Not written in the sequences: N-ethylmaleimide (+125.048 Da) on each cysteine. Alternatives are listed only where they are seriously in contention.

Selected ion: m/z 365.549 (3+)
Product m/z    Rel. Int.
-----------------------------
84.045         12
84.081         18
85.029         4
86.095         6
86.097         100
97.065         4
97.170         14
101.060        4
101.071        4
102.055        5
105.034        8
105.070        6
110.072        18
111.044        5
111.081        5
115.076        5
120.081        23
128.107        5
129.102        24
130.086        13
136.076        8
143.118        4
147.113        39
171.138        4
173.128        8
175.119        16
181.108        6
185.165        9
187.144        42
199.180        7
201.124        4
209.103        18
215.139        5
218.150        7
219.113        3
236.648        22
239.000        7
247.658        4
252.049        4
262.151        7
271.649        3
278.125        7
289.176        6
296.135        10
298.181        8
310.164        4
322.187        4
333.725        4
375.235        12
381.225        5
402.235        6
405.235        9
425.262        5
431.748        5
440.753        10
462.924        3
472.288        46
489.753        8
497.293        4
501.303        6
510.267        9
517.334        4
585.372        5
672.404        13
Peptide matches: {"TIAHSIPLSR": 0.99}
Source protein: LD24308p (orion, Q9W3M4)
Taxon: Drosophila melanogaster
Precursor neutral mass: 1093.625 Da
Ion assignments: imm(L/I) at 86.097 | y4 at 472.288 | a2 at 187.144 | y4^2 at 236.648 | int(AH) at 209.103 | imm(H) at 110.072 | y1 at 175.119 | y6 at 672.404 | y3 at 375.235 | int(AHS) at 296.135 | y8^2 at 440.753 | b5 at 510.267 | y7^2 at 405.235 | int(SI-CO) at 173.128 | int(AHS-H2O) at 278.125 | y2 at 262.151 | int(AH-CO) at 181.108 | y5 at 585.372 | y8-H2O^2 at 431.748 | b2 at 215.139 | y9^2 at 497.293 | int(IAH) at 322.187 | int(SI) at 201.124

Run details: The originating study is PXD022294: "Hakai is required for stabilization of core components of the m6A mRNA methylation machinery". Taxonomy: Drosophila melanogaster. Experimental condition: strain: S2R+; material: cells; genotype: control knockdown (lacZ dsRNA). The peptides come from proteins digested with trypsin. Acquisition details: instrument Q Exactive Plus, fragmentation HCD.